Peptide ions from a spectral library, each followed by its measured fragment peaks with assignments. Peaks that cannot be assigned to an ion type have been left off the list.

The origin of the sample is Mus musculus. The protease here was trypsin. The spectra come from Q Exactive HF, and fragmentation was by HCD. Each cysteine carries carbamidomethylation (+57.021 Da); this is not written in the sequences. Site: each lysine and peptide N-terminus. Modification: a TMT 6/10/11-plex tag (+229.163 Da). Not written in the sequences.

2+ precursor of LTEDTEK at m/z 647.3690
[230.170 100] whole tag
[688.372 27] b4
[376.275 24] y1
[606.366 22] y3
[343.254 18] b1
[315.259 16] a1
[951.483 11] y6
[721.393 7] y4
[444.302 7] b2
[573.344 6] b3
[918.462 6] b6
[505.318 5] y2
[789.420 5] b5
[850.435 4] y5
[545.349 3] a3
[890.468 2] a6
[416.307 2] a2
[231.097 2] int. TE
[346.124 2] int. TED
[487.308 2] y2-H2O
[761.424 1] a5
[703.383 1] y4-H2O
[670.360 1] b4-H2O
[588.354 1] y3-H2O
[426.291 1] b2-H2O
[555.334 1] b3-H2O
[771.408 1] b5-H2O
Conf.: very strong